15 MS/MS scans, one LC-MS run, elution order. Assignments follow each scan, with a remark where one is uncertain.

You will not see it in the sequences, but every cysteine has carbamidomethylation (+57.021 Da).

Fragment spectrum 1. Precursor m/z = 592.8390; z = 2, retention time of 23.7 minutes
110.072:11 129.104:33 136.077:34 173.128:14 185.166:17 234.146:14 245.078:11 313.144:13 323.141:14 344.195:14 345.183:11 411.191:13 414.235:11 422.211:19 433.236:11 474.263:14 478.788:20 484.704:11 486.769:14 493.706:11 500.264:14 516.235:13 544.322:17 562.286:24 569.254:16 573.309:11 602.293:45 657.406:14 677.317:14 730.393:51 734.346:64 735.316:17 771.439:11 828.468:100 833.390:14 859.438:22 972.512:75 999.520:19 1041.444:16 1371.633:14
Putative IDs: no confident match
Measured neutral mass: 1183.663 Da

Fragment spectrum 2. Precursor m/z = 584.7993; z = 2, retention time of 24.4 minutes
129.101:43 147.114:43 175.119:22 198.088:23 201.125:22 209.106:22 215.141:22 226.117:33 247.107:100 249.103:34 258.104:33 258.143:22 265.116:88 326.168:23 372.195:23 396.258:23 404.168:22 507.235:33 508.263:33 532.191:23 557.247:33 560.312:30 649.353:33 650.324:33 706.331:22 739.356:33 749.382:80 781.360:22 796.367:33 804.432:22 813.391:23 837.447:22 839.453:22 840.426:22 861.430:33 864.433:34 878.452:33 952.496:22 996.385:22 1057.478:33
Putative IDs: none found
Measured neutral mass: 1167.584 Da

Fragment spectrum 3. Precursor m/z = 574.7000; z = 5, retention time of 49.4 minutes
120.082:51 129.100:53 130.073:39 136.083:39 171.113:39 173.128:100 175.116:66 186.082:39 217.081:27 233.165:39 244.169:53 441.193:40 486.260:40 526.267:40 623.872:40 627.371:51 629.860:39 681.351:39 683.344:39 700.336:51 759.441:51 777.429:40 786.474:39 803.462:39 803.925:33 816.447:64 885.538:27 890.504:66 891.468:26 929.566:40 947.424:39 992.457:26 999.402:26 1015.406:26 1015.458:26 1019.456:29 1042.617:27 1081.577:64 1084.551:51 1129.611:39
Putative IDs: unknown
Measured neutral mass: 2868.464 Da

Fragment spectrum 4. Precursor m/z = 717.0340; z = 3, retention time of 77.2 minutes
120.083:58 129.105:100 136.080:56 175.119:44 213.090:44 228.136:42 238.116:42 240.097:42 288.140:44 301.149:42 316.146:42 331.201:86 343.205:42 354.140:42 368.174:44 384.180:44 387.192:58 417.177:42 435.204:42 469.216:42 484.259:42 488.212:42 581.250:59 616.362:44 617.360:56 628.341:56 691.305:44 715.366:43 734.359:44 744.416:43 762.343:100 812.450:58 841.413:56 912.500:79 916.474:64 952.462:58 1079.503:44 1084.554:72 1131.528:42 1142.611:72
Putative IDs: unassigned
Measured neutral mass: 2148.080 Da

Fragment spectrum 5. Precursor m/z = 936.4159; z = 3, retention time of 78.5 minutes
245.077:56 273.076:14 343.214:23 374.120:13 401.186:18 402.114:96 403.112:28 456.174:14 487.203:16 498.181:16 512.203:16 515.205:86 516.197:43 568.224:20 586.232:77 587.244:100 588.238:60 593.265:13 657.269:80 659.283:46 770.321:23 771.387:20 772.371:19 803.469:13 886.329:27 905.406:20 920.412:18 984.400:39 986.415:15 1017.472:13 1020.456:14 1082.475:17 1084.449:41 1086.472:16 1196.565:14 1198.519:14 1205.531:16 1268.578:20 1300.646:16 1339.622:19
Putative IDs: unknown
Measured neutral mass: 2806.226 Da

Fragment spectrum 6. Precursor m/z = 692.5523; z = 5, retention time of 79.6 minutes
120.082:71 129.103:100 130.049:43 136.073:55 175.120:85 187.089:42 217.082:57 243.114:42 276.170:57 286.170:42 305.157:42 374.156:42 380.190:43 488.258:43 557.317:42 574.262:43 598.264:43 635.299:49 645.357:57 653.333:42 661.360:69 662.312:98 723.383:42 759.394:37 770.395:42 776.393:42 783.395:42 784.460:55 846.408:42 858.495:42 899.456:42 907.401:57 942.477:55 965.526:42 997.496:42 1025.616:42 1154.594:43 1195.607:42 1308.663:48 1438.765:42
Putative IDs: no peptide assigned
Measured neutral mass: 3457.725 Da

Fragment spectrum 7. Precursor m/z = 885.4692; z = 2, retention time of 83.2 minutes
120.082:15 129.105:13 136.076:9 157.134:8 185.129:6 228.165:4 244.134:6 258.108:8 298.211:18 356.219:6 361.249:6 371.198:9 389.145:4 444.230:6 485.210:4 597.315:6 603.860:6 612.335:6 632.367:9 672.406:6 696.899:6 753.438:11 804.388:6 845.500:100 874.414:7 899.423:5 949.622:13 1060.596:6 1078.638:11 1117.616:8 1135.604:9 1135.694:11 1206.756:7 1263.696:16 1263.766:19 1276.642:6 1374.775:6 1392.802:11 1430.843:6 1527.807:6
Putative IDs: no confident match
Measured neutral mass: 1768.924 Da

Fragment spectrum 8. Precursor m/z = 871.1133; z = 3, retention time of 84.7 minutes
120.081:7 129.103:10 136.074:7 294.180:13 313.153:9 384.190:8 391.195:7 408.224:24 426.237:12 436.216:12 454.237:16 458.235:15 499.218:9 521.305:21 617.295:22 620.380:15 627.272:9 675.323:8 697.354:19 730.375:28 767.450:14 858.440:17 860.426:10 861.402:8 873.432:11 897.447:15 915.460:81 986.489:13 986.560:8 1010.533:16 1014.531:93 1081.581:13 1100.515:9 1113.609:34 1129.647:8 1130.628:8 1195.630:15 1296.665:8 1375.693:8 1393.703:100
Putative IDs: unidentified
Measured neutral mass: 2610.318 Da

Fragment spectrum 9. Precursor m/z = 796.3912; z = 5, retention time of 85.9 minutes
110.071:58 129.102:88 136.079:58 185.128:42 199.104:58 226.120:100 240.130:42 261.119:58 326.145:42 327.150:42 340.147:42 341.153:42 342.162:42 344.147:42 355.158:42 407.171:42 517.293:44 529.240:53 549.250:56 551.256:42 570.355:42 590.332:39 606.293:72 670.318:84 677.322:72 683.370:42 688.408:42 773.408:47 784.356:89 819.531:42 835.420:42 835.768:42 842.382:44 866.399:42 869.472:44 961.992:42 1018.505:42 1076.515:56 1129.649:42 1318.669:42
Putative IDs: no peptide assigned
Measured neutral mass: 3976.920 Da

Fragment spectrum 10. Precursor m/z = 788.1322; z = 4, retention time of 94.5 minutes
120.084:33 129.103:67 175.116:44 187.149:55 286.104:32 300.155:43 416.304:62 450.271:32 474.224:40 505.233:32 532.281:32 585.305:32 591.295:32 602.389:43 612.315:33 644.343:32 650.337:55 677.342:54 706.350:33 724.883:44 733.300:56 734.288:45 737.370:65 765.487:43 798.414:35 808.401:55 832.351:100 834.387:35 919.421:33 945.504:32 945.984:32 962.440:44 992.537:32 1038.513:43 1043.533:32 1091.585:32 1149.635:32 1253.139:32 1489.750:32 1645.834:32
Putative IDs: unknown
Measured neutral mass: 3148.500 Da

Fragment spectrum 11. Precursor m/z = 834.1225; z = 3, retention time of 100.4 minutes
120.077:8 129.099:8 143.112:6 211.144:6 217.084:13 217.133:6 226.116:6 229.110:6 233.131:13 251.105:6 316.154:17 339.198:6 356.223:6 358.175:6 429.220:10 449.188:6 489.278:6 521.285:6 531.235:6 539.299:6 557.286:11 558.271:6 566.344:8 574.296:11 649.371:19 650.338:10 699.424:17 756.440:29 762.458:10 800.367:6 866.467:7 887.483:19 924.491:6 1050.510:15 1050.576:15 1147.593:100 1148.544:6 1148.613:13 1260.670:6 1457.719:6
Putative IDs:
* SEVLQPIQNLTIPYM[Oxidation]GPISGGLR via the M+1 peak (50%)
* none of these (50%)
Measured neutral mass: 2499.346 Da (M+1 peak)
Fragment annotation: 217.08: b2, 316.15: b3, 489.28: y5, 557.29: b5, 699.42: y7, 756.44: y8

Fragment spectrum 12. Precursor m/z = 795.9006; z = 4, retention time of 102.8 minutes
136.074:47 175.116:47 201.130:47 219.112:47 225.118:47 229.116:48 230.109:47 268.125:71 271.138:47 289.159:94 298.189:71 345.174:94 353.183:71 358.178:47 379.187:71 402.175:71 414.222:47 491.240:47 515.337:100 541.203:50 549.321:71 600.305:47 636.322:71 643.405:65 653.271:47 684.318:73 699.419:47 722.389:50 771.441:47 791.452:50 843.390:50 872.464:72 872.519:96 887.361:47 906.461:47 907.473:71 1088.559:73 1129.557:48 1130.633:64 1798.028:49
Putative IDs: unassigned
Measured neutral mass: 3179.573 Da

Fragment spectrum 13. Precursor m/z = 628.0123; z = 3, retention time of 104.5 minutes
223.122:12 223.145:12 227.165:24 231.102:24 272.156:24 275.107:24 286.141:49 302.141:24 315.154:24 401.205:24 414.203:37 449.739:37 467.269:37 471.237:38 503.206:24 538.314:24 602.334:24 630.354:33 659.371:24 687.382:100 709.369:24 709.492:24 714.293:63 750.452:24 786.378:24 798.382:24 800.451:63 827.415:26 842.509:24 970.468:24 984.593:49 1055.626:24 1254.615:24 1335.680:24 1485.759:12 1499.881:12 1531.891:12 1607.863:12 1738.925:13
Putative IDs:
* M[Oxidation]GQVAPNLAALIGEVVGAR (90%)
PTMs: oxidation on M1
Calculated monoisotopic mass: 1881.0142 Da
Matched intensity: 31%
Measured neutral mass: 1881.015 Da
Fragment annotation: 286.14: internal-GEV, 630.35: y6, 687.38: y7, 800.45: y8, 827.42: b8, 984.59: y10, 1055.63: y11, 1531.89: y16-H2O

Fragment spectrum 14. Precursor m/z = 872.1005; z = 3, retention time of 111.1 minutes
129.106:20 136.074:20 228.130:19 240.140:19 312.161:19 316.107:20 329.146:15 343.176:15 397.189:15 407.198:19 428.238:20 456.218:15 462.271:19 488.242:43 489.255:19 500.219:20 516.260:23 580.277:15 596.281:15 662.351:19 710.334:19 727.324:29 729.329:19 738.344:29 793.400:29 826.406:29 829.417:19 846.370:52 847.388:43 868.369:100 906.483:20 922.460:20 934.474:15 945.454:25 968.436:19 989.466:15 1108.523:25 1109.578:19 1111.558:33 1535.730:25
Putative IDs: none found
Measured neutral mass: 2613.280 Da

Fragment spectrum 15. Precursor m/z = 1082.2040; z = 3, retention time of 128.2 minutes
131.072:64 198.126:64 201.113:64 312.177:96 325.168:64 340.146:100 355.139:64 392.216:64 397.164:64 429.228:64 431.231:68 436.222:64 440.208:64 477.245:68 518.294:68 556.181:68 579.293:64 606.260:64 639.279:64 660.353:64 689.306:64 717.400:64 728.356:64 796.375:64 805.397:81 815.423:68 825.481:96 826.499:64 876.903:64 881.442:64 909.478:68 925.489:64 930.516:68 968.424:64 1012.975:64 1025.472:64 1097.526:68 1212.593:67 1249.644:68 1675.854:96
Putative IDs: no confident match
Measured neutral mass: 3243.590 Da

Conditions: Sampled organism(s): Cyprinus carpio. The study examines how common carp skin mucus proteins change after exposure to the ciliate parasite Ichthyophthirius multifiliis. Fish were exposed by cohabitation with naturally infected gourami, and their skin mucus was sampled at 1 and 9 days post-exposure, alongside non-exposed controls (3 fish per group). Mucus solubilized in urea/thiourea/CHAPS lysis buffer, sonicated; 1D SDS-PAGE, silver staining, in-gel trypsin digestion; nano-LC on a 25 cm PepMap C18 column, TripleTOF 5600+ with IDA library runs and SWATH quantification. Sample details: material: skin mucus; treatment: non-exposed control; group: non-exposed control. The protease here was trypsin. The mass spectrometer used for acquisition was TripleTOF 5600.